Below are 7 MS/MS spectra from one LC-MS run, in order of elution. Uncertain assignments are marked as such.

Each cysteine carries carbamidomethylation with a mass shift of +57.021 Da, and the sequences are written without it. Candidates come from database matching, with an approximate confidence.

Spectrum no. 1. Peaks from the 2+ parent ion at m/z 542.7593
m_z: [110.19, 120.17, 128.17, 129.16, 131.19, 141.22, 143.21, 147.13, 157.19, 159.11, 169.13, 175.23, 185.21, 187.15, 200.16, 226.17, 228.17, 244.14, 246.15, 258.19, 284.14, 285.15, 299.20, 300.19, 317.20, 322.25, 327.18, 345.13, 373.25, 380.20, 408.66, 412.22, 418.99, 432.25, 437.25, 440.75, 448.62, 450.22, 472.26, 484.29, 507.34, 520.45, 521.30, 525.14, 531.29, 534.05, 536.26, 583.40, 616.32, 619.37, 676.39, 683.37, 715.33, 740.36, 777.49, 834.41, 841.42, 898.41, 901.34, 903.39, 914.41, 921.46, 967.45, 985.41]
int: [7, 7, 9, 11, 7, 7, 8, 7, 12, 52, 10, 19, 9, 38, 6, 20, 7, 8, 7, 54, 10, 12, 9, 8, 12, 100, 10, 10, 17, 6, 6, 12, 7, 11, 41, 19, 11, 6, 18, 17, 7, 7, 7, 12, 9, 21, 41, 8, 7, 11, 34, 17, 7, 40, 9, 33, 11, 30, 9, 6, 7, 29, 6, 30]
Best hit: VSGTGFVN[+0.9840]M[+15.9949]R
Confidence: 0.99
Modifications: deamidation on N8 and oxidation on M9; Precursor error: +2.0 ppm; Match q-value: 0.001; Protein match: Uncharacterized protein (SPN3US_0022, G5DEB5); Stretches of unproven order: none
Marked peaks:
- 120.17: immonium F
- 157.19: y1-H2O
- 159.11: a2
- 169.13: b2-H2O
- 175.23: y1
- 187.15: b2
- 226.17: b3-H2O
- 244.14: b3
- 317.20: a4
- 322.25: y2
- 327.18: b4-H2O
- 345.13: b4
- 437.25: y3
- 440.75: y8-H2O(2+)
- 484.29: y9-H2O(2+)
- 521.30: a6
- 531.29: b6-H2O
- 534.05: p-H2O(2+)
- 536.26: y4
- 683.37: y5
- 740.36: y6
- 841.42: y7
- 898.41: y8
- 967.45: y9-H2O
- 985.41: y9

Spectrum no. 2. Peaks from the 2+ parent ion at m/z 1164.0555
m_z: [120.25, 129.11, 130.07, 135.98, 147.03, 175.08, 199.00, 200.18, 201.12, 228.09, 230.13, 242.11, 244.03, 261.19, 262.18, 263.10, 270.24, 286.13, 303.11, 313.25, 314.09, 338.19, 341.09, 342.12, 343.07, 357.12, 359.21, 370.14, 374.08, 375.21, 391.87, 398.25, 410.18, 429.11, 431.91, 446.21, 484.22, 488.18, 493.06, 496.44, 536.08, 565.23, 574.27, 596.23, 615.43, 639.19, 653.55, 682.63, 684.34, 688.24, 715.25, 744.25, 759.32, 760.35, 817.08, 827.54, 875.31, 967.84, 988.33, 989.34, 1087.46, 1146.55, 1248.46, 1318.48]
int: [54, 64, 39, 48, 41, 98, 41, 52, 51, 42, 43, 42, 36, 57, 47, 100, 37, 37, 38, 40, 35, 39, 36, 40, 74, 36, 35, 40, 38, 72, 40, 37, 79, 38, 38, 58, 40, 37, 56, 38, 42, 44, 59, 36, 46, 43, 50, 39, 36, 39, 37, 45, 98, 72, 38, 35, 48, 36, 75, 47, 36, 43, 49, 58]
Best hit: M[+15.9949]DFTQQLQACVTQANQALSR via the M+1 peak
Confidence: 0.99
Modifications: oxidation on M1; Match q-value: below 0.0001; Stretches of unproven order: M1-D2, T4-Q5, Q6-Q8, A9-C10, T12-Q13, L18-S19
Marked peaks:
- 175.08: y1
- 263.10: b2
- 375.21: y3
- 410.18: b3
- 446.21: y4
- 574.27: y5
- 639.19: b5
- 688.24: y6
- 759.32: y7
- 988.33: y9
- 989.34: y9+i
- 1087.46: y10
- 1318.48: y12

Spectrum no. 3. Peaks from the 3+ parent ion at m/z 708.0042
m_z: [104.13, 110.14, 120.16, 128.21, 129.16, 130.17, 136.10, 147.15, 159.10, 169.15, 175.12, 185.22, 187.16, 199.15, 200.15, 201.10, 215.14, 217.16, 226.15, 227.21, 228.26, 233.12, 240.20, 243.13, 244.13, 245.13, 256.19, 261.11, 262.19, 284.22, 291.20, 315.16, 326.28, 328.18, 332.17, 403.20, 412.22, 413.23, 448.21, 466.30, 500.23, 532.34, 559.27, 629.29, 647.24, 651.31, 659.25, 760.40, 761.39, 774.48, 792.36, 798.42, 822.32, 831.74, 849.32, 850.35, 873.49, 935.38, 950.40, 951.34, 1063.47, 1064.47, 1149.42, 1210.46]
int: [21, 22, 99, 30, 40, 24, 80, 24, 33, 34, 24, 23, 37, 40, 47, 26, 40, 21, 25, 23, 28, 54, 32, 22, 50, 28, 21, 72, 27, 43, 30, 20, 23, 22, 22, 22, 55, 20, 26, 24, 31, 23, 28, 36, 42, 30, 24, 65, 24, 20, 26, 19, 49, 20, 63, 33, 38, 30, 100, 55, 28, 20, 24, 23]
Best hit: MEPAAPWQFITGYYQYR via the M+1 peak
Confidence: 0.99
Modifications: none; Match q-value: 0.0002; Stretches of unproven order: M1-E2, P3-A5, P6-Q8, Q15-Y16
Marked peaks:
- 104.13: immonium M
- 120.16: immonium F
- 136.10: immonium Y
- 159.10: immonium W
- 175.12: y1
- 233.12: a2
- 243.13: b2-H2O
- 261.11: b2
- 315.16: y4(2+)
- 448.21: y3-H2O
- 466.30: y3
- 500.23: b5
- 532.34: y8(2+)
- 629.29: y4
- 792.36: y5
- 849.32: y6
- 850.35: y6+i
- 950.40: y7
- 951.34: y7+i
- 1063.47: y8
- 1064.47: y8+i
- 1210.46: y9

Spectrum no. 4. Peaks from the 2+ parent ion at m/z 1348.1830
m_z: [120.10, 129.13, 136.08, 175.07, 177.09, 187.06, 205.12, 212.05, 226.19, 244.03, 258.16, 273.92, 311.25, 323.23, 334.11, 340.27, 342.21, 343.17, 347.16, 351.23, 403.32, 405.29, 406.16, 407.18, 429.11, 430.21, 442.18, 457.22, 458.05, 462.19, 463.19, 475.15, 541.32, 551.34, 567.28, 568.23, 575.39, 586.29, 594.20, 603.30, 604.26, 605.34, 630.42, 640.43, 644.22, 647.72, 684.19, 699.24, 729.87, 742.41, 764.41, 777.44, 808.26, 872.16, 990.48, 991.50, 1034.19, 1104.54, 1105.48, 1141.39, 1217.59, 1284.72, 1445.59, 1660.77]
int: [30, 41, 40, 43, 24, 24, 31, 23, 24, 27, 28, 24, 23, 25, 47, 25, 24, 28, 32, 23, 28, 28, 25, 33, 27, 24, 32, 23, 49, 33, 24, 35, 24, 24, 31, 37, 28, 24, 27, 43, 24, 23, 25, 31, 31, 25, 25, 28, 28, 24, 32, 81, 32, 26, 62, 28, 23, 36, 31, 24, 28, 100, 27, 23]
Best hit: GFEQCGELLSENIINGRPICLFK via the M+1 peak
Confidence: 0.98
Modifications: only the fixed ones; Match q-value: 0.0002; Stretches of unproven order: G1-F2, C5-E7, S10-I13, G16-R17, P18-I19, L21-K23
Marked peaks:
- 120.10: immonium F
- 129.13: y1-H2O
- 177.09: a2
- 187.06: b2-H2O
- 205.12: b2
- 334.11: b3
- 407.18: y3
- 462.19: b4
- 567.28: y4
- 594.20: a5
- 777.44: y6
- 808.26: b7
- 990.48: y8
- 991.50: y8+i
- 1104.54: y9
- 1105.48: y9+i
- 1217.59: y10
- 1660.77: y14

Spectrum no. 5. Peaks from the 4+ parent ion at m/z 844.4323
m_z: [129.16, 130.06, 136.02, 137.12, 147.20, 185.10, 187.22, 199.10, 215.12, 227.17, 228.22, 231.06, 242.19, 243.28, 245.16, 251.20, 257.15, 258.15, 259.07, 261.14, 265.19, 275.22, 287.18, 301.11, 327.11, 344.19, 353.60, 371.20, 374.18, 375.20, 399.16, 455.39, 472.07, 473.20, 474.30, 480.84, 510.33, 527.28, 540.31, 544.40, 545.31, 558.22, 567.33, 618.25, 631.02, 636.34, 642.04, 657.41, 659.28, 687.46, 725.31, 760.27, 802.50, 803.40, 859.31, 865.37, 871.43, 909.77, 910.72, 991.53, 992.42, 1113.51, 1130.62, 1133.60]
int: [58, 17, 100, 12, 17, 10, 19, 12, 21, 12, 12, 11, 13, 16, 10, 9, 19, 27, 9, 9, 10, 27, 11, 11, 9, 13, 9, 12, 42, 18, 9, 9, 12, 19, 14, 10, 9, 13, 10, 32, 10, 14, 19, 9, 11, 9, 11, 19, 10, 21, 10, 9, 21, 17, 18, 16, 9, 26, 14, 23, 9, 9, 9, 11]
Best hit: LKETTNN[+0.9840]GQEDYYTITELFNKDVLAVVQK
Confidence: 0.30
Could also be: LKETTNNGQEDYYTITELFN[+0.9840]KDVLAVVQK [0.10]; LKETTN[+0.9840]NGQEDYYTITELFNKDVLAVVQK [0.05]; LKETTNNGQ[+0.9840]EDYYTITELFNKDVLAVVQK [0.05]; another sequence or form [0.50]
Marked peaks (best match):
- 129.16: y1-H2O
- 136.02: immonium Y
- 147.20: y1
- 242.19: b2
- 257.15: y2-H2O
- 258.15: y2-NH3
- 275.22: y2
- 287.18: b5(2+)
- 344.19: b6(2+)
- 371.20: b3
- 374.18: y3
- 455.39: y4-H2O or b4-NH3
- 473.20: y4
- 544.40: y5
- 545.31: y5+i
- 631.02: y11(2+)
- 657.41: y6
- 687.46: b6
- 802.50: b7 or y14(2+)
- 859.31: y15(2+) or b8
- 871.43: y8
- 909.77: y16(2+)

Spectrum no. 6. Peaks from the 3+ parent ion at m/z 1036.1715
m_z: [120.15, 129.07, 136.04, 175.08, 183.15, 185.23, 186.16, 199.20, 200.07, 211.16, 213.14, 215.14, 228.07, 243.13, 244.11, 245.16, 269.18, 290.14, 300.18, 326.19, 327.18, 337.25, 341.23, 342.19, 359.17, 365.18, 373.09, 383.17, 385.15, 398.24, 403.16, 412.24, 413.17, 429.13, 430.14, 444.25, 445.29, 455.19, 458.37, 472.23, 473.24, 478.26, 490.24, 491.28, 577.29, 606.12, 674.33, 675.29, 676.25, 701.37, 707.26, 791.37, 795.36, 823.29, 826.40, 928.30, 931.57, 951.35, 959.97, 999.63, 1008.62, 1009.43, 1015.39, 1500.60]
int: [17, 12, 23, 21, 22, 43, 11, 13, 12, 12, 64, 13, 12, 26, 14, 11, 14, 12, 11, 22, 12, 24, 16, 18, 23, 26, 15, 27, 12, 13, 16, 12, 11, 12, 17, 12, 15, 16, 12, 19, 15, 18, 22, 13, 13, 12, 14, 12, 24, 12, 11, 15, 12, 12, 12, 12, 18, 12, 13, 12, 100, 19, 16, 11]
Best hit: LVIECTGMADPGPIIQTFFSHDVLCER via the M+1 peak
Confidence: 0.99
Modifications: only the fixed ones; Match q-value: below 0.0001; Stretches of unproven order: L1-V2, C5-D10, P13-I14, I15-F19, L24-E26
Marked peaks:
- 120.15: immonium F
- 175.08: y1
- 185.23: a2
- 213.14: b2
- 326.19: b3
- 455.19: b4
- 577.29: y4
- 676.25: y5
- 791.37: y6
- 826.40: y13(2+)
- 928.30: y7
- 931.57: y15(2+)
- 959.97: y16(2+)
- 999.63: y17-H2O(2+)
- 1008.62: y17(2+)
- 1015.39: y8

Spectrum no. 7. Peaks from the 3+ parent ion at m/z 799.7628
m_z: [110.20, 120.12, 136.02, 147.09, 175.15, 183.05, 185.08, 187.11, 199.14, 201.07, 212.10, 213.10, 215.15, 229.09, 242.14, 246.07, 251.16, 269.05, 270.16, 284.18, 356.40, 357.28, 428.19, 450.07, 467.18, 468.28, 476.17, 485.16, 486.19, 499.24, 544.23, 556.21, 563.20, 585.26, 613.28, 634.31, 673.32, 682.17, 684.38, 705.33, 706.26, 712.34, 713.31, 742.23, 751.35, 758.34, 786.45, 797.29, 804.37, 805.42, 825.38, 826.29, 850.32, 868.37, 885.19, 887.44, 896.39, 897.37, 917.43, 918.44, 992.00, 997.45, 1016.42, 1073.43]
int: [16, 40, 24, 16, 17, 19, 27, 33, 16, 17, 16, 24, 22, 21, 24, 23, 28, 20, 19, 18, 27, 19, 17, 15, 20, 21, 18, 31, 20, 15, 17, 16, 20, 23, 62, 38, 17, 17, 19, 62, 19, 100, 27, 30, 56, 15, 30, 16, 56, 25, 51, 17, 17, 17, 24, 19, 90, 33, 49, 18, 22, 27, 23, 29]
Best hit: HIYAQVIAPN[+0.9840]GSEVLVAASTVEK
Confidence: 0.98
Modifications: deamidation on N10; Precursor error: +3.3 ppm; Stretches of unproven order: H1-I2, Y3-A4, P9-E13, T20-E22
Marked peaks:
- 136.02: immonium Y
- 147.09: y1
- 251.16: b2
- 467.18: b4-H2O
- 476.17: y4
- 485.16: b4
- 563.20: y5
- 585.26: a5
- 613.28: b5
- 634.31: y6
- 705.33: y7
- 706.26: y7+i
- 712.34: b6
- 713.31: b6+i
- 751.35: y15(2+)
- 797.29: b15(2+)
- 804.37: y8
- 805.42: y8+i
- 825.38: b7
- 826.29: b7+i
- 896.39: b8
- 897.37: b8+i
- 917.43: y9
- 918.44: y9+i
- 1016.42: y10

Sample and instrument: Origin (species): Salmonella phage SPN3US. The sample: material: cells; medium: M9CA medium with glucose. Proteolysis was carried out with trypsin. The peptides were measured on Orbitrap Fusion Lumos. Fragment masses are of low resolution, good to about 0.5 m/z.